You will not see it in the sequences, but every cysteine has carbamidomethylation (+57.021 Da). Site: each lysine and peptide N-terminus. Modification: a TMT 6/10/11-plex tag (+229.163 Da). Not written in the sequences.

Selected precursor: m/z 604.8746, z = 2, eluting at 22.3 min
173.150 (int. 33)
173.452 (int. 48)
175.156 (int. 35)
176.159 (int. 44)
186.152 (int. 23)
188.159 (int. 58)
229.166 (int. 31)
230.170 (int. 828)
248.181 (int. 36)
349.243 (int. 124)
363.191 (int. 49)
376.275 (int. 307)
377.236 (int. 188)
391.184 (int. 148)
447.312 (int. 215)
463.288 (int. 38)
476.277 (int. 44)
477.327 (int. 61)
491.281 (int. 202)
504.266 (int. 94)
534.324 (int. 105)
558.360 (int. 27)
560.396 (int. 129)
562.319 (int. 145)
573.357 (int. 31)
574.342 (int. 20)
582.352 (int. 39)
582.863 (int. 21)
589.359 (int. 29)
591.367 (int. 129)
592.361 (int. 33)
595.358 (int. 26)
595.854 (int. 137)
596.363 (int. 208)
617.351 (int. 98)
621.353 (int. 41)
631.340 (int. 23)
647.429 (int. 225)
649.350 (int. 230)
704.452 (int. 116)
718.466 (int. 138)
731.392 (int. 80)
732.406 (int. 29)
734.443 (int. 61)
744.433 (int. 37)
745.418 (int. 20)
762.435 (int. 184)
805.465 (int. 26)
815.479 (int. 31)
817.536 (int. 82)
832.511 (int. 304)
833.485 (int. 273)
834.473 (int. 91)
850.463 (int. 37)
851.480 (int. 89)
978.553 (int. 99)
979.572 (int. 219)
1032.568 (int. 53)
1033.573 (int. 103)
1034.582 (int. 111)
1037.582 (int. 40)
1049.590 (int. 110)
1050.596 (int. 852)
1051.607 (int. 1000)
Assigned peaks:
m/z 376.275: y1
m/z 447.312: y2
m/z 560.396: y3
m/z 647.429: y4
m/z 718.466: y5
m/z 832.511: y6
m/z 377.236: b1
m/z 491.281: b2
m/z 562.319: b3
m/z 649.350: b4
m/z 762.435: b5
m/z 815.479: y6-17
m/z 631.340: b4-18
m/z 349.243: a1
m/z 463.288: a2
m/z 534.324: a3
m/z 621.353: a4
m/z 734.443: a5
m/z 596.363: prec-17^2+
m/z 230.170: cleaved tag
Potential peptides:
  FNASLAK, probability 99%
Modifications: only the fixed ones; Elemental formula: C50[13C]8H95N11[15N]2O14; Calculated monoisotopic mass: 1207.7331 Da; Share of listed intensity explained: 44%; Bond coverage: 6 of 6; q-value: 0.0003; Residues the ladder does not order: none

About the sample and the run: The sample was taken from Arabidopsis thaliana. Conditions of this sample: material: seedling. Digestion: trypsin. Which instrument and fragmentation? Q Exactive and HCD.